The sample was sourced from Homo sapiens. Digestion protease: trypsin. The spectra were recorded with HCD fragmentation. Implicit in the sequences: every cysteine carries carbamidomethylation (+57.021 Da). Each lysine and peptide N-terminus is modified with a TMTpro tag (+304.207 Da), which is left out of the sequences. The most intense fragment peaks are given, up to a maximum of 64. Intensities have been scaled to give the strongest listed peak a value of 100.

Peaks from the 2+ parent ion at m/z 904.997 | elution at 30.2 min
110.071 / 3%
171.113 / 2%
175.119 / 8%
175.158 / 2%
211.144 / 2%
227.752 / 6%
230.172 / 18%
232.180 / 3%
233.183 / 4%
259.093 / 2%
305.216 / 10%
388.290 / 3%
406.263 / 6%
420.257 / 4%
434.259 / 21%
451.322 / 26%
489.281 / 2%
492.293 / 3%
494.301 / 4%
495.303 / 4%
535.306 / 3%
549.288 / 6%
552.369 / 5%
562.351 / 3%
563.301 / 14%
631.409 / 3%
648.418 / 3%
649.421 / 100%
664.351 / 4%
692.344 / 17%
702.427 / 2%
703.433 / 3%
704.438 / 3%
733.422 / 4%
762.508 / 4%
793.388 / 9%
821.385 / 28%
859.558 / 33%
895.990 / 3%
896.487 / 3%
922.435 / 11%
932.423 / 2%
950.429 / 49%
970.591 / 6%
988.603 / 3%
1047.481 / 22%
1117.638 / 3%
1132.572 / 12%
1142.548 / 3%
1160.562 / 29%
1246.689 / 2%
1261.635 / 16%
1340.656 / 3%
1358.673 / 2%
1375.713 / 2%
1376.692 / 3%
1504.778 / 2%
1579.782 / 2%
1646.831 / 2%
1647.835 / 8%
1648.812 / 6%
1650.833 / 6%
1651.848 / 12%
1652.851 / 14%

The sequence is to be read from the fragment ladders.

The precursor at m/z 904.997, charge 2+, has a neutral mass of 1807.979 Da.

y ladder, starting at 19.018 for water plus a proton, read from the C-terminus:
y1 451.322: +432.304 = K(+304.21)
y2 552.369: +101.047 = T
y3 649.421: +97.052 = P
y4 762.508: +113.087 = L/I
y5 859.558: +97.050 = P
y6 988.603: +129.045 = E
y7 1117.638: +129.035 = E
y8 1246.689: +129.051 = E
What is left from the last y ion to MH+: 562.30 = tentatively E + E, after taking off the terminal +304.21

b ladder (N-terminus first), start = proton (1.007):
b1 434.259: +433.252 = E with the terminal +304.21
b2 563.301: +129.042 = E
b3 692.344: +129.043 = E
b4 821.385: +129.041 = E
b5 950.429: +129.044 = E
b6 1047.481: +97.052 = P
b7 1160.562: +113.081 = L/I
b9 1358.673: +198.111 = a gap (could be P + T, in either order)
Last b -> MH+ - H2O (whole peptide): 432.30 = K(+304.21)

The matched peptide is EEEEEPLPTK, calculated mass 1807.970 Da. The ladders do not distinguish L from I.

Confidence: 0.99
Peak assignments:
451.322,y1
552.369,y2
649.421,y3
762.508,y4
859.558,y5
988.603,y6
1117.638,y7
1246.689,y8
434.259,b1
563.301,b2
692.344,b3
821.385,b4
950.429,b5
1047.481,b6
1160.562,b7
1358.673,b9
631.409,y3-H2O
970.591,y6-H2O
932.423,b5-H2O
1142.548,b7-H2O
1340.656,b9-H2O
406.263,a1
535.306,a2
664.351,a3
793.388,a4
922.435,a5
1132.572,a7
895.990,p-H2O 2+
896.487,p-NH3 2+
211.144,internal PL
259.093,internal EE
305.216,whole tag